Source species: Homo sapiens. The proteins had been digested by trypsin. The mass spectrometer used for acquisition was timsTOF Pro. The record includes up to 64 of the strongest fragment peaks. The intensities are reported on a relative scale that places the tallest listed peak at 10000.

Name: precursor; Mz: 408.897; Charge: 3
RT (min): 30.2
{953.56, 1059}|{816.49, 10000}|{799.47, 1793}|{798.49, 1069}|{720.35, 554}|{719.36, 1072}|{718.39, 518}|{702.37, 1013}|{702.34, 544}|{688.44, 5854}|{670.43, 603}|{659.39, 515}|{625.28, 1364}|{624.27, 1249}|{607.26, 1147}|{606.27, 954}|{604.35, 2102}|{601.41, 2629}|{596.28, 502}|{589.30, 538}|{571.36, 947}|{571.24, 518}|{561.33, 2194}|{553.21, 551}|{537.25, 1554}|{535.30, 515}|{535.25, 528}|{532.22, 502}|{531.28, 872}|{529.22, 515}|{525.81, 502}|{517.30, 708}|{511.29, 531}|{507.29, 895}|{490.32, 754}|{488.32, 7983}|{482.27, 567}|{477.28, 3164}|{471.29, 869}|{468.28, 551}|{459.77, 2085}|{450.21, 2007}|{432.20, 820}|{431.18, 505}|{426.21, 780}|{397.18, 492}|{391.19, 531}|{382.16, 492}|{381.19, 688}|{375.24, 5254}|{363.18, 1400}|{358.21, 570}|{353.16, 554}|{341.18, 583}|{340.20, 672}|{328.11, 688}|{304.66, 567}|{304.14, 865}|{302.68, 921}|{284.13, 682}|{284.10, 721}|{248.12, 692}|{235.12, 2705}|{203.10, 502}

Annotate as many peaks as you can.
375.24 [y3 +SIR]; 488.32 [y4 +L]; 601.41 [y5 +L]; 688.44 [y6 +S]; 816.49 [y7 +Q]; 953.56 [y8 +H]; 477.28 [y8++]; 525.81 [y9++ +P]; 537.25 [b5]; 624.27 [b6 +S]; 358.21 [y3-NH3]; 471.29 [y4-NH3]; 670.43 [y6-H2O]; 798.49 [y7-H2O]; 799.47 [y7-NH3]; 468.28 [y8-H2O++]; 517.30 [y9-NH3++]; 606.27 [b6-H2O]; 607.26 [b6-NH3]; 596.28 [a6]; 235.12 [internal PH]; 353.16 [internal HQS]; 363.18 [internal PHQ]; 450.21 [internal SPHQ]

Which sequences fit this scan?
#1 SSPHQSLLSIR (firm, 99%)

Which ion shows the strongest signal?
That's y7 at m/z 816.49, in other words the last 7 residues (QSLLSIR), charge 1+.

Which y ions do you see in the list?
y3, y4, y5, y6, y7, y8 and y9.